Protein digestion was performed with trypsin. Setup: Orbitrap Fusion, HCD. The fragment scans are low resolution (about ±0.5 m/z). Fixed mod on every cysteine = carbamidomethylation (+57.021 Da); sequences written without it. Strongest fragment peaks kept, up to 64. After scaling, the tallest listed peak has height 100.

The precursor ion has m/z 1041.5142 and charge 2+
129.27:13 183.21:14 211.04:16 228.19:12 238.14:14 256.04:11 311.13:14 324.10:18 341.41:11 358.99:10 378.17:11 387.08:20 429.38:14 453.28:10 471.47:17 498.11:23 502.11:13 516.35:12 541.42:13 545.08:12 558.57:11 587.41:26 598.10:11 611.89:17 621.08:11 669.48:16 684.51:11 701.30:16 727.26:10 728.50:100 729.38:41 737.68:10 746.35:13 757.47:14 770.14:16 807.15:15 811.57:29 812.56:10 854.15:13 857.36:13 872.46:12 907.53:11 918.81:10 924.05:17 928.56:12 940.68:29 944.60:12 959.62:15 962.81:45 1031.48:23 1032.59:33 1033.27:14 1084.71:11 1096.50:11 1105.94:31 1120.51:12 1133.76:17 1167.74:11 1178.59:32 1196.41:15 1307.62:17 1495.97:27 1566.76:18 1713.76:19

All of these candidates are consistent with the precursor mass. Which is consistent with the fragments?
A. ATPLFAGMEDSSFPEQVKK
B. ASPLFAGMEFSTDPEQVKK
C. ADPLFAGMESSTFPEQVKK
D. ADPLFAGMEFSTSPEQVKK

B

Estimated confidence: 99%
Fragment matches:
m/z 502.11: y4
m/z 728.50: y6
m/z 944.60: y8
m/z 1031.48: y9
m/z 1178.59: y10
m/z 1307.62: y11
m/z 1566.76: y14
m/z 1713.76: y15
m/z 857.36: y15++
m/z 962.81: y17++
m/z 256.04: b3
m/z 516.35: b5
m/z 587.41: b6
m/z 238.14: b3-H2O
m/z 498.11: b5-H2O
m/z 757.47: b8-H2O
m/z 1120.51: b11-H2O
m/z 228.19: a3
m/z 1032.59: precursor-H2O++
m/z 729.38: y6 isotope